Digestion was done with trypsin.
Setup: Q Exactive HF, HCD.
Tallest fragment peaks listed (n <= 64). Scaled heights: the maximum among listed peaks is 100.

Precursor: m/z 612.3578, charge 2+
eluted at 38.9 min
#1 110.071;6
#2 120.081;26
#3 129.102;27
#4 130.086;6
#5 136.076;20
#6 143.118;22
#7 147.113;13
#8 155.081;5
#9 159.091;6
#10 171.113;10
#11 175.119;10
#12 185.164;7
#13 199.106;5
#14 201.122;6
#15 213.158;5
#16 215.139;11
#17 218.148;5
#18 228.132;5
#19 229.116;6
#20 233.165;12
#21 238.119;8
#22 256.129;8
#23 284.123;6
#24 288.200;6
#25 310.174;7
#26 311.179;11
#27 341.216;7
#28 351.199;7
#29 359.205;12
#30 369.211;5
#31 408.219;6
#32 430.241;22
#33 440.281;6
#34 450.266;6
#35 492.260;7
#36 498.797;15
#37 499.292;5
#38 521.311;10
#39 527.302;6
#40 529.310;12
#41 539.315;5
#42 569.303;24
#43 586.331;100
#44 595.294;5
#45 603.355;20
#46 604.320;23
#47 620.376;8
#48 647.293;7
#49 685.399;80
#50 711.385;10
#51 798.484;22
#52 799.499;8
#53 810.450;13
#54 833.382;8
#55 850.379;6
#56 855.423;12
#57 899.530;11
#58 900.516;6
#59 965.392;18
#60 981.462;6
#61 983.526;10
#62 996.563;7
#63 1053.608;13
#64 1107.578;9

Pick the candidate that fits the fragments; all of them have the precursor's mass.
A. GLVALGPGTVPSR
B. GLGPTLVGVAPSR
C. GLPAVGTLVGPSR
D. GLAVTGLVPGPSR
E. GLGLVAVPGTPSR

Answer: B

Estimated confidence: 0.99
What each peak is:
* 143.118 = a2
* 155.081 = int GP
* 171.113 = b2
* 175.119 = y1
* 185.164 = int LV-CO
* 199.106 = int PT
* 213.158 = int LV
* 215.139 = int TL
* 228.132 = b3
* 238.119 = int GPT-H2O
* 256.129 = int GPT
* 359.205 = y3
* 369.211 = int LGPT
* 408.219 = b5-H2O
* 430.241 = y4
* 450.266 = y9^2
* 498.797 = y10^2
* 521.311 = b6-H2O
* 527.302 = y11^2
* 529.310 = y5
* 539.315 = b6
* 569.303 = y6-NH3
* 586.331 = y6
* 603.355 = precursor-H2O^2
* 620.376 = b7-H2O
* 685.399 = y7
* 798.484 = y8
* 899.530 = y9
* 1053.608 = y11